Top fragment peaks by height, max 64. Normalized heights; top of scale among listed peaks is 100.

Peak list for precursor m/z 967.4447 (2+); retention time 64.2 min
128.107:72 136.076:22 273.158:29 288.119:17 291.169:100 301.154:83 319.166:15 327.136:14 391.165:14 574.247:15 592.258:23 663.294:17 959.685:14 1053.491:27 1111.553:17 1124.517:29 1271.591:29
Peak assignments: 1053.49 y10 | 1124.52 y11 | 1271.59 y12 | 319.17 b2 | 592.26 b5 | 663.29 b6 | 301.15 b2-H2O | 574.25 b5-H2O | 128.11 a1 | 291.17 a2 | 288.12 internal SEA | 136.08 immonium Y
Proposed peptides:
1. (ac)-LYGSEAFATDFQDSAAAK	0.40
2. other	0.60
Measured neutral mass: 1932.875 Da

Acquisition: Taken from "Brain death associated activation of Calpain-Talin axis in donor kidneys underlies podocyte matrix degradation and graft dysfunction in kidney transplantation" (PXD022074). The sample material stems from Homo sapiens. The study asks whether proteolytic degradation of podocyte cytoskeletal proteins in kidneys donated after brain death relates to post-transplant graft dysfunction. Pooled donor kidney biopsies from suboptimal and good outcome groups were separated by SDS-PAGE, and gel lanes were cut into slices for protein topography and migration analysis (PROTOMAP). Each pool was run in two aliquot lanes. Sample details: run type: fraction series; material: kidney cortex biopsy, pooled; fraction: gel slice 12. Protein cleavage by trypsin. Data were collected on Q Exactive HF.